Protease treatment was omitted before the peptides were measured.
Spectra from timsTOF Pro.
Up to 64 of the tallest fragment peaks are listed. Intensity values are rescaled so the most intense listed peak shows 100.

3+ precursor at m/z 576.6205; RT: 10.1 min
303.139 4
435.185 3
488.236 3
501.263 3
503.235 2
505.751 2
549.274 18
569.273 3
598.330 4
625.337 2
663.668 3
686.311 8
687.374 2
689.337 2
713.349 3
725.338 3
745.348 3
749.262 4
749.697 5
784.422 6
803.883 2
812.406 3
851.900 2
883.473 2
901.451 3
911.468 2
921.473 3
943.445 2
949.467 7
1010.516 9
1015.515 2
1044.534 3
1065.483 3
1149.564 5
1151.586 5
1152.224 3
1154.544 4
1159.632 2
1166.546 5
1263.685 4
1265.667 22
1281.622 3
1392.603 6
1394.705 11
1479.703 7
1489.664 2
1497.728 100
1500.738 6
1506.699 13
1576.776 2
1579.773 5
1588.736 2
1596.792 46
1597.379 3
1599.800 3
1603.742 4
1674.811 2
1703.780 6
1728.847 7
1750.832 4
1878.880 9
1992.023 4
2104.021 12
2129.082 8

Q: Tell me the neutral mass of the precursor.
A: In daltons, 1726.840, from (m/z − 1.00728) × 3.

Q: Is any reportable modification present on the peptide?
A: No modification to report.

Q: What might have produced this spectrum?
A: MVCEVRPQVHPNYR
Estimated confidence: 0.99
Not ruled out: -

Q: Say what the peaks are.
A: 549.274: y4; 1010.516: y8; 505.751: y8++; 1265.667: y10; 1394.705: y11; 1497.728: y12; 1596.792: y13; 943.445: b8; 1149.564: y9-NH3; 689.337: y11-NH3++; 1479.703: y12-H2O; 1579.773: y13-NH3

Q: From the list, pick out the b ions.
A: b8.

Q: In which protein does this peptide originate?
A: V-type proton ATPase subunit G 2 (Atp6v1g2, Q9WTT4), residues 102 to 115.

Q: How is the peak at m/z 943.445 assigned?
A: Ion: b8. m/z: 943.445. Corresponds to the first 8 residues (MVCEVRPQ), charge 1+.